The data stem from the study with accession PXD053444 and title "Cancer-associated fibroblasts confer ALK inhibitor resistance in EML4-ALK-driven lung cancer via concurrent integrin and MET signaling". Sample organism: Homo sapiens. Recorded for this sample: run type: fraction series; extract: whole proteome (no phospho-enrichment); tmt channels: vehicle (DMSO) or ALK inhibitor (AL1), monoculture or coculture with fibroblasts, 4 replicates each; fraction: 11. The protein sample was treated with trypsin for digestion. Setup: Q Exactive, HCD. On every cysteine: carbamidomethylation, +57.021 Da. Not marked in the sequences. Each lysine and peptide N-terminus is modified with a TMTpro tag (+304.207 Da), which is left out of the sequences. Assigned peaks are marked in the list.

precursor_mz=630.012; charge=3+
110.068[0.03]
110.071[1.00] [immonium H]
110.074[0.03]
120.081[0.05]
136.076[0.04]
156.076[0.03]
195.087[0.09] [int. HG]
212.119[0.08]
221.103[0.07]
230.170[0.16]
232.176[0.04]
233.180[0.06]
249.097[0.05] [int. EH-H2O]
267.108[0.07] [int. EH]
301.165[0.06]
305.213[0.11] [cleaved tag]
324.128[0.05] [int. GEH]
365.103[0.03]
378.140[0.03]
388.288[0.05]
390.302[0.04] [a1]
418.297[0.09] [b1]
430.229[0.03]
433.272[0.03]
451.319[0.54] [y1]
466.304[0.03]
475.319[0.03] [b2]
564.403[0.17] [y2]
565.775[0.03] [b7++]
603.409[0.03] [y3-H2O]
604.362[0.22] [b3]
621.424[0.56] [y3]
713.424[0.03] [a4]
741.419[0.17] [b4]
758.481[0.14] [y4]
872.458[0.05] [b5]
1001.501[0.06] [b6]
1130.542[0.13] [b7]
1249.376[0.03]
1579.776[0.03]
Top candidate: IGEHMEEHGIK
Confidence in the match: confident, 99%
Mods: only the fixed ones
Formula: C70[13C]14H136N18[15N]4O24S
Theoretical neutral mass: 1887.0170 Da
Intensity explained: 81%
Bond coverage: 10 of 10
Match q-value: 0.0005
Species: Homo sapiens
Observed mass: 1887.014 Da
Order not shown by the fragments: none